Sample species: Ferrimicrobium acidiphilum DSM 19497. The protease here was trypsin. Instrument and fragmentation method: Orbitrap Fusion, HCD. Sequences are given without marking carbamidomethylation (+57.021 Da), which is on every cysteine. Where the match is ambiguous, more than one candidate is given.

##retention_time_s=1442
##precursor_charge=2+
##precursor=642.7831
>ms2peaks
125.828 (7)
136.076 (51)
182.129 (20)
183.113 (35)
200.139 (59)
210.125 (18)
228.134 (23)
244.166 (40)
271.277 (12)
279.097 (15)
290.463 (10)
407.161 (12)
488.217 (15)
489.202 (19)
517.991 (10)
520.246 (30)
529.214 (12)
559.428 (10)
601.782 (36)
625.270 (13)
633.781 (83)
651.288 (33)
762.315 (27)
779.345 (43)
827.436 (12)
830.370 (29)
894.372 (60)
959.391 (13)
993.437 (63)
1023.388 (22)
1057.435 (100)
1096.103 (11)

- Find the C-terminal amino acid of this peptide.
  K (lysine).

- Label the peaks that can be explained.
  244.17 y2, 520.25 y4, 651.29 y5, 779.35 y6, 894.37 y7, 1057.44 y8, 228.13 b2, 762.32 y6-NH3, 830.37 y7-CH4SO, 993.44 y8-CH4SO, 210.13 b2-H2O, 488.22 b4-H2O, 489.20 b4-NH3, 1023.39 b8-H2O, 200.14 a2, 633.78 precursor-H2O++, 279.10 int. YD, 136.08 imm. Y

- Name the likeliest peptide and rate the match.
  QVYDQMM[Oxidation]EPK - good

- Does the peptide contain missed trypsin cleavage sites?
  No, none.

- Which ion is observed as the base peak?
  Peak m/z 1057.435 -> y8: the last 8 residues (YDQMMEPK), charge 1+.

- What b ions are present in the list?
  b2.